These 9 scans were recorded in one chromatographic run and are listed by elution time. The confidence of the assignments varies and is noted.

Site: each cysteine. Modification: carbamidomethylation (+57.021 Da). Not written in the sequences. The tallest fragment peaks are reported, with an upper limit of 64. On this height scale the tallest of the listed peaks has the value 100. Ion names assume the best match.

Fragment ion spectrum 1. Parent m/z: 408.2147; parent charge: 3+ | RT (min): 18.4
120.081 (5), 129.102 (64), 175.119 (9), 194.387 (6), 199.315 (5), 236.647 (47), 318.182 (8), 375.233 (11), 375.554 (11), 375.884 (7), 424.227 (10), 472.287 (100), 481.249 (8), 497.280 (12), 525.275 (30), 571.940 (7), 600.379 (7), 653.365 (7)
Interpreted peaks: y(1) +R = 175.119; y(3) +TV = 375.233; y(4) +P = 472.287; y(4)(2+) = 236.647; y(5) +K = 600.379; b(4)-98 = 424.227; b(5)-98 = 525.275; b(6)-98 = 653.365; parent-98(3+) = 375.554
Assignment: RT[Phospho]PSTKPTVR
Posterior probability: 60%
Runners-up: RTPS[Phospho]TKPTVR, probability 30%; RTPST[Phospho]KPTVR, probability 5%
These differ only in where the modification sits.
Measured neutral mass: 1221.622 Da

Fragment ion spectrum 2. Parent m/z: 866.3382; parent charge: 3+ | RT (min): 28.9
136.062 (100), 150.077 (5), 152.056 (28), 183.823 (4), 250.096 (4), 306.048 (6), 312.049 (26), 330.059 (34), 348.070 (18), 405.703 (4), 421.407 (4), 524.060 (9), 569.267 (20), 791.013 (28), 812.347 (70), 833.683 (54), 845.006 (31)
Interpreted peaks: y(5) = 569.267; y(7) +QD = 812.347; parent-98(3+) = 833.683; parent-64(3+) = 845.006
Assignment: M[Oxidation]GPSGGEGM[Oxidation]EPERRDS[Phospho]QDGSSYR
Posterior probability: 35%
Runners-up: M[Oxidation]GPS[Phospho]GGEGM[Oxidation]EPERRDSQDGSSYR, probability 20%
These differ only in where the modification sits.
Measured neutral mass: 2595.993 Da

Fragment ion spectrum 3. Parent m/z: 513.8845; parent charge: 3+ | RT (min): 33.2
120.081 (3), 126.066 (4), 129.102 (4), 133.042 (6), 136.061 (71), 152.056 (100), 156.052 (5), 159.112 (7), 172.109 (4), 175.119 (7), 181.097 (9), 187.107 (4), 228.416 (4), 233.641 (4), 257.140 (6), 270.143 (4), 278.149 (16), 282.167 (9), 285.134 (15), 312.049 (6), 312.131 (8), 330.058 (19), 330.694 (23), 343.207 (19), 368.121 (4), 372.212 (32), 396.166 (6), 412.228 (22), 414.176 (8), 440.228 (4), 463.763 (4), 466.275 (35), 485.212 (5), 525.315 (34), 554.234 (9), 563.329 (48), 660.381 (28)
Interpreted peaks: y(1) +R = 175.119; y(3) +PA = 343.207; y(3)(2+) = 172.109; b(2) +HF = 285.134; b(3) +E = 414.176; b(4) +A = 485.212; y(4)-98 = 412.228; y(5)-98 = 525.315; b(3)-18 = 396.166; b(5)-18 = 554.234; a(2) = 257.140; imm F = 120.081; imm C(cam) = 133.042
Assignment: HFEASCGQLS[Phospho]PAR
Posterior probability: 99%
Modifications: phosphorylation on S10
Monoisotopic mass: 1538.6337 Da
Measured neutral mass: 1538.632 Da

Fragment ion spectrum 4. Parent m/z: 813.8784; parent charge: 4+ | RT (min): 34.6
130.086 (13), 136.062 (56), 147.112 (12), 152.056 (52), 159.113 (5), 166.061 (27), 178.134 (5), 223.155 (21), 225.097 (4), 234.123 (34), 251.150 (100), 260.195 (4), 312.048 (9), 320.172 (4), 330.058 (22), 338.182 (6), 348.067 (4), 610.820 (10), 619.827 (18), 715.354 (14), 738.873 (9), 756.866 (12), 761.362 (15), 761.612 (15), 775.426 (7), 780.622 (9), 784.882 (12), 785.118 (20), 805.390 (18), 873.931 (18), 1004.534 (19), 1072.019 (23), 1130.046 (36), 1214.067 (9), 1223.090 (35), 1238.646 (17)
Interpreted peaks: y(1) +K = 147.112; y(2) +L = 260.195; y(8) = 775.426; y(10) +TQ = 1004.534; y(12) +PH = 1238.646; y(12)(2+) = 619.827; y(15)(2+) +DQQ = 805.390; y(16)(2+) +H = 873.931; b(2) +LH = 251.150; b(3) +S = 338.182; y(1)-17 = 130.086; y(12)-18(2+) = 610.820; y(14)-18(2+) = 738.873; y(21)-98(2+) = 1130.046; y(23)-98(2+) = 1223.090; b(3)-18 = 320.172; a(2) = 223.155; int(HS) = 225.097
Assignment: LHSDSGISVDS[Phospho]QSLHDQQPHTQTASGQALK
Posterior probability: 40%
Runners-up: LHSDSGISVDSQS[Phospho]LHDQQPHTQTASGQALK, probability 25%; LHSDSGIS[Phospho]VDSQSLHDQQPHTQTASGQALK, probability 15%
These differ only in where the modification sits.
Measured neutral mass: 3251.484 Da

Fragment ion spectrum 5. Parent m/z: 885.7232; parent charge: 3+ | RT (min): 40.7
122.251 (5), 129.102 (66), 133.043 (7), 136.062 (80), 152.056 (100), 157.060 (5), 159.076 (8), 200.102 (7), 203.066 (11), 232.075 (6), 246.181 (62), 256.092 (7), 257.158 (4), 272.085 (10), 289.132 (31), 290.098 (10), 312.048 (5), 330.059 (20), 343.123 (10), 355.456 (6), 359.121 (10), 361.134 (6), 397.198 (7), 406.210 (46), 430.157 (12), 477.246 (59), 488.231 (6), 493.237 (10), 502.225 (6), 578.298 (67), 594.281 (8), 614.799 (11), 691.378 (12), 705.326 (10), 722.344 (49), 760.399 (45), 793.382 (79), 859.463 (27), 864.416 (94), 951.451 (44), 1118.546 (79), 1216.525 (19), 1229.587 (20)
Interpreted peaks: y(2) +KV = 246.181; y(3) +C = 406.210; y(4) +A = 477.246; y(5) +T = 578.298; y(6) +L = 691.378; y(11) = 1216.525; b(5) = 493.237; b(6) +T = 594.281; b(7) +Q = 722.344; b(8) +A = 793.382; b(8)(2+) = 397.198; b(9) +A = 864.416; b(10) +S = 951.451; y(7)-98 = 760.399; y(8)-98 = 859.463; y(11)-98 = 1118.546; b(6)-17(2+) = 289.132; b(7)-17 = 705.326; int(AS) = 159.076; int(QA) = 200.102; int(SD) = 203.066; int(AC) = 232.075; int(SSD-18) = 272.085; int(SSD) = 290.098; int(ASSD) = 361.134; imm C(cam) = 133.043
Assignment: KGGSYTQAASSDSAQGSDVS[Phospho]LTACKV
Posterior probability: 99%
Modifications: phosphorylation on S20
Monoisotopic mass: 2654.1531 Da
Measured neutral mass: 2654.148 Da

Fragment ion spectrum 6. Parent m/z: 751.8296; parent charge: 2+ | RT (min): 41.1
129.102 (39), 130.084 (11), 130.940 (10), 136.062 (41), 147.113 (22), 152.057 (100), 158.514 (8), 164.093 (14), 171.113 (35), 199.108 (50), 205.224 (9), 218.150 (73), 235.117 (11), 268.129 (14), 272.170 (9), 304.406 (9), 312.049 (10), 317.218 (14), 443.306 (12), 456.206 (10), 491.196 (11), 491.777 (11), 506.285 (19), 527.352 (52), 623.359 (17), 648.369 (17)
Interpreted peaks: y(1) +K = 147.113; y(2) +A = 218.150; y(3) +V = 317.218; y(5) +PL = 527.352; b(2) +TP = 199.108; y(1)-18 = 129.102; y(1)-17 = 130.084; b(5)-98 = 456.206; a(2) = 171.113
Assignment: TPTSS[Phospho]PASS[Phospho]PLVAK
Posterior probability: 40%
Runners-up: TPTS[Phospho]SPASS[Phospho]PLVAK, probability 15%; TPTSS[Phospho]PAS[Phospho]SPLVAK, probability 10%; TPTS[Phospho]S[Phospho]PASSPLVAK, probability 10%
These differ only in where the modification sits.
Measured neutral mass: 1501.645 Da

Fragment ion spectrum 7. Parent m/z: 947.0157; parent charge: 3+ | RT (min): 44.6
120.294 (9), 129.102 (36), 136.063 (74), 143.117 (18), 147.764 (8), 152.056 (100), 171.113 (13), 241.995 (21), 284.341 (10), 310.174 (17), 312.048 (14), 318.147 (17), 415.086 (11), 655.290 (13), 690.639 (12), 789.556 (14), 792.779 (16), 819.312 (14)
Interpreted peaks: y(2) +YK = 310.174; y(5) +TDE = 655.290; b(2) +GL = 171.113; b(3) +M[Oxidation] = 318.147; y(1)-18 = 129.102; a(2) = 143.117
Assignment: GLM[Oxidation]AGGRPEGQY[Phospho]S[Phospho]EDEDTDTDEYK
Posterior probability: 20%
Runners-up: GLM[Oxidation]AGGRPEGQYS[Phospho]EDEDT[Phospho]DTDEYK, probability 20%; GLM[Oxidation]AGGRPEGQY[Phospho]SEDEDT[Phospho]DTDEYK, probability 10%
These differ only in where the modification sits.
Measured neutral mass: 2838.025 Da

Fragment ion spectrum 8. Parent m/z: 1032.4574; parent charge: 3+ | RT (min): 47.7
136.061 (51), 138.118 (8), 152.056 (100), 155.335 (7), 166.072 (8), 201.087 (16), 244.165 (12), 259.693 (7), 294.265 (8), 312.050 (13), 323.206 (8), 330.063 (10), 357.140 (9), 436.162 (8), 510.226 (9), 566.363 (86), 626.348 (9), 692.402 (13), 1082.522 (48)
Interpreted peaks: y(2) +PK = 244.165; y(5) +PPK = 566.363; b(2) +AE = 201.087; y(7)-98 = 692.402; b(4)-18 = 357.140; int(PPK) = 323.206
Assignment: AESSSGGGTVPSSAGILEQGPS[Phospho]PGDGS[Phospho]PPKPK
Posterior probability: 25%
Runners-up: AESSSGGGTVPS[Phospho]SAGILEQGPSPGDGS[Phospho]PPKPK, probability 10%; AESSSGGGT[Phospho]VPSSAGILEQGPSPGDGS[Phospho]PPKPK, probability 5%; AESSSGGGTVPSS[Phospho]AGILEQGPSPGDGS[Phospho]PPKPK, probability 5%
These differ only in where the modification sits.
Measured neutral mass: 3094.350 Da

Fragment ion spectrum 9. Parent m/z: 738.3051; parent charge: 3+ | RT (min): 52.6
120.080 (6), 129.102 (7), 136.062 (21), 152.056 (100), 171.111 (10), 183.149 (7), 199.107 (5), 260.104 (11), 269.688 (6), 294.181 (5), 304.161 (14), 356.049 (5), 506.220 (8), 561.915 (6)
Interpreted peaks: y(2) +ER = 304.161; y(4) +SD = 506.220; b(2) +TP = 199.107; b(3)-18 = 294.181; a(2) = 171.111; imm F = 120.080
Assignment: TPLSFTNPLHS[Phospho]DDSDSDER
Posterior probability: 15%
Runners-up: TPLSFTNPLHSDDS[Phospho]DSDER, probability 15%; T[Phospho]PLSFTNPLHSDDSDSDER, probability 15%; TPLS[Phospho]FTNPLHSDDSDSDER, probability 10%
These differ only in where the modification sits.
Measured neutral mass: 2211.893 Da

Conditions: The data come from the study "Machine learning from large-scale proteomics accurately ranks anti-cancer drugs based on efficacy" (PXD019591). Sample organism: Homo sapiens. Experimental condition: material: cancer cell line. Protease used: trypsin. MS instrument: Q Exactive Plus.